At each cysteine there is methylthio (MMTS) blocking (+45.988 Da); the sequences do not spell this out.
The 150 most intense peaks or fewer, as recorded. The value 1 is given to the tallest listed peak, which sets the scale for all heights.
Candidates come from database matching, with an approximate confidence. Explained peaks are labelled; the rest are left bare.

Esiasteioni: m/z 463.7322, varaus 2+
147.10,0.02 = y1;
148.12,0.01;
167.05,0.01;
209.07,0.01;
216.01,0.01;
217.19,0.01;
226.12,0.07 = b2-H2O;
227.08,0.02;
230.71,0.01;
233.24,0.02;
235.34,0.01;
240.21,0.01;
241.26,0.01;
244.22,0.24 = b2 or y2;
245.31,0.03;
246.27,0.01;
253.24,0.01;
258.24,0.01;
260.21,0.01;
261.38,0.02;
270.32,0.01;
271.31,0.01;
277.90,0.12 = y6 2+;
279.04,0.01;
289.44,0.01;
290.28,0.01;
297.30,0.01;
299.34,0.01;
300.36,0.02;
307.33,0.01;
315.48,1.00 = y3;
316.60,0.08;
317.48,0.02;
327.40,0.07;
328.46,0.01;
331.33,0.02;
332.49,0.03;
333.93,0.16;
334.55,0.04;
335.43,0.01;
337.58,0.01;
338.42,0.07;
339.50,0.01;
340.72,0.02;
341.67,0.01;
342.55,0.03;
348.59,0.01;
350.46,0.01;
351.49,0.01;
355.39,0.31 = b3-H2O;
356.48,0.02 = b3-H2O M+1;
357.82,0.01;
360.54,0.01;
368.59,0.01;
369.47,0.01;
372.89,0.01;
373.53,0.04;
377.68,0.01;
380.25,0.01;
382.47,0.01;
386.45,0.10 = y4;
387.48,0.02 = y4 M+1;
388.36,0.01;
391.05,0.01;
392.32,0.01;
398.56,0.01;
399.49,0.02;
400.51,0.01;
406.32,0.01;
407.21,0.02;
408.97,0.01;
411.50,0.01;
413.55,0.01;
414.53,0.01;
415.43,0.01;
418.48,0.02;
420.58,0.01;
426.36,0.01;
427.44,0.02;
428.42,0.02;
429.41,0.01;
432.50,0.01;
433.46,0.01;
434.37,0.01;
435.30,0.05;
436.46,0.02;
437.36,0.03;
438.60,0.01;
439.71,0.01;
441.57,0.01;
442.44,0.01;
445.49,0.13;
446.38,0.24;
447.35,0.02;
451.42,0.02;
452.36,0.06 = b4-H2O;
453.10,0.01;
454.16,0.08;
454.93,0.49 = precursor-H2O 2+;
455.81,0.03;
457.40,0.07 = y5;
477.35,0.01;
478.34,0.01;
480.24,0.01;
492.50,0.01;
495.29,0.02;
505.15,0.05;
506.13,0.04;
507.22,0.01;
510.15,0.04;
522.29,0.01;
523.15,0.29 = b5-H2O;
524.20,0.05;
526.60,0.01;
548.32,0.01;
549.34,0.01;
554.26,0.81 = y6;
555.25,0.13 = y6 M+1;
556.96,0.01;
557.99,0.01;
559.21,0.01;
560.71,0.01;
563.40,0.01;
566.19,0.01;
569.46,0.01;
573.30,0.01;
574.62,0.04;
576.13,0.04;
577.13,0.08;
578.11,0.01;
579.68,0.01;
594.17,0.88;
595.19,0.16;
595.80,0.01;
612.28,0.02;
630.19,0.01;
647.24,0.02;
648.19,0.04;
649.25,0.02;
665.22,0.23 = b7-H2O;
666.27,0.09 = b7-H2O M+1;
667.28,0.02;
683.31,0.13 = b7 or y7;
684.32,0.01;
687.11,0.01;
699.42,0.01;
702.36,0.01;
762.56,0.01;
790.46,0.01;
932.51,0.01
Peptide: ENEPAAAPK - 99%
Monoisotopic mass: 925.4505 Da | Bond coverage: 5 of 8 | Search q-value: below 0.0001 | Source protein: Uncharacterized protein (BEMITA_LOCUS12745, A0A9P0F6U1) | Location: 21-29 | Neutral mass: 925.450 Da | Order not shown by the fragments: E1-E3, A7-P8

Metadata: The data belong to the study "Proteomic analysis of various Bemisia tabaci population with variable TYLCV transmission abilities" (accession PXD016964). Derived from Bemisia tabaci. Whole-body proteomes of nine laboratory-reared whitefly populations from two cryptic species (MEAM1 and MED) differing in their ability to transmit Tomato yellow leaf curl virus were compared. The aim was to find insect and bacterial symbiont proteins associated with efficient virus transmission, with three biological and three technical replicates per population. Recorded for this sample: material: whole adult insects; medium: cotton seedlings. Protease: trypsin. Instrument: LTQ Orbitrap Velos. Expect fragment mass errors of up to 0.5 m/z.